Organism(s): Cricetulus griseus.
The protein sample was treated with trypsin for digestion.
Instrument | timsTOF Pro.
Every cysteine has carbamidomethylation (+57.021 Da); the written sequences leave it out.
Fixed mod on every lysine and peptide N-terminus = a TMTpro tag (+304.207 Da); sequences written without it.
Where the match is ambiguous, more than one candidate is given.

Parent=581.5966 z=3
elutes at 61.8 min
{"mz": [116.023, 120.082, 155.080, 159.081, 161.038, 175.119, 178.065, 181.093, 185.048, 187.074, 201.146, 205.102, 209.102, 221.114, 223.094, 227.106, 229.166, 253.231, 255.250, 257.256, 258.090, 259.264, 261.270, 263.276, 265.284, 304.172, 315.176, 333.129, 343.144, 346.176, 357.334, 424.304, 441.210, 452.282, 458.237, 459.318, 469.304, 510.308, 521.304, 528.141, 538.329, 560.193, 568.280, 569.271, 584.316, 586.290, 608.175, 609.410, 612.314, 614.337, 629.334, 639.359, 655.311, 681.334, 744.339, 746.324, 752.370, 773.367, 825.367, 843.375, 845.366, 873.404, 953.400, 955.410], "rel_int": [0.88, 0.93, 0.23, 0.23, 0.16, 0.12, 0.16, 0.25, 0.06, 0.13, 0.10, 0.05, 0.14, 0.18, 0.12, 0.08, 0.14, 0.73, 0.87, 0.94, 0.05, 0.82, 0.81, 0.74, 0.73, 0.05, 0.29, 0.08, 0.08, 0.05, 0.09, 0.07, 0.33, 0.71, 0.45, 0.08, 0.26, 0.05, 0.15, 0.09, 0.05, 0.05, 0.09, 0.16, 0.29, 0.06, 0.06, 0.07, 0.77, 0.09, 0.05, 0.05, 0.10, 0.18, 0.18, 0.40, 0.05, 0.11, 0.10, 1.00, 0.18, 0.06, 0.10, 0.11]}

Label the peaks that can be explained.
175.12 = y1 +R, 181.09 = y3²⁺ +GE, 458.24 = y4 +P, 586.29 = y5 +Q, 746.32 = y6 +C, 843.38 = y7 +P, 452.28 = b1 +F, 612.31 = b2 +C, 441.21 = y4-NH3, 568.28 = y5-H2O, 569.27 = y5-NH3, 825.37 = y7-H2O, 584.32 = a2, 744.34 = a3, 120.08 = immonium F

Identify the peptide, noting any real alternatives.
FCCQPCQPGER
Match probability: 99%
Runners-up: none close

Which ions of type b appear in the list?
b1 and b2.